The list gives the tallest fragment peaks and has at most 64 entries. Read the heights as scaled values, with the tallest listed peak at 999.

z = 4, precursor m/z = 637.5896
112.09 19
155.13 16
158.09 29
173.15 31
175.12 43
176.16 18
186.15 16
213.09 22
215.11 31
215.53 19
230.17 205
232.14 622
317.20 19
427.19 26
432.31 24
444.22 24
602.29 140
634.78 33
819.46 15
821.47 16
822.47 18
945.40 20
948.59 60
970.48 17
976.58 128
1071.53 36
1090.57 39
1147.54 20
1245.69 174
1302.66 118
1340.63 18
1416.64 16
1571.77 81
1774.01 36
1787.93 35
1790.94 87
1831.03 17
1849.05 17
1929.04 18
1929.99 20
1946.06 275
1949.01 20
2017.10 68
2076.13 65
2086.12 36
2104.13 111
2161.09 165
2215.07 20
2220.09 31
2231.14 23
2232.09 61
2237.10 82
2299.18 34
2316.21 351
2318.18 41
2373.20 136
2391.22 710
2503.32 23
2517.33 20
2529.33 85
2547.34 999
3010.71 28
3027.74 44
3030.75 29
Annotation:
112.09  imm. R-NH3
158.09  y1-NH3
175.12  y1
213.09  PD internal
215.11  y2-NH3
230.17  whole tag
232.14  y2
317.20  b1
427.19  y4-NH3
444.22  y4
602.29  y6
945.40  y10
948.59  a6
976.58  b6
1245.69  b9
1302.66  y11
1571.77  y14
1774.01  b12
1831.03  b13
1929.04  y15
1946.06  b14
2017.10  b15
2076.13  a16
2086.12  b16-H2O
2104.13  b16
2231.14  y19
2299.18  b18-NH3
2316.21  b18
2547.34  p
Best hit: (tmt)-SGTSGK(tmt)PGDK(tmt)GNGDASPDGR
ID confidence: confident
Modifications: a TMT 6/10/11-plex tag on the N-terminus, a TMT 6/10/11-plex tag on K6 and a TMT 6/10/11-plex tag on K10
Elemental formula: C96[13C]12H178N29[15N]3O38
Mass error: -0.0 ppm
Explained intensity: 65%
Bonds covered: 12 of 19
Protein match: Krueppel-like factor 6 (KLF6, Q99612)
Species: Homo sapiens
Order taken from the database: G2-G5, P7-D9, G11-N12, P17-D18

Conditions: Origin (species): Homo sapiens. Sample details: strain: iPSC line with NKX2-1 GFP and SFTPC tdTomato reporters; material: iPSC-derived alveolar epithelial type 2 cells; genotype: doxycycline-inducible KRAS G12D in AAVS1; extract: whole proteome; tmt mix: doxycycline vs vehicle. The digestion used trypsin. Measurements were performed with Q Exactive HF-X as the instrument. Peaks come from MaxQuant's processed lists, in which most multiply charged fragments are given as 1+.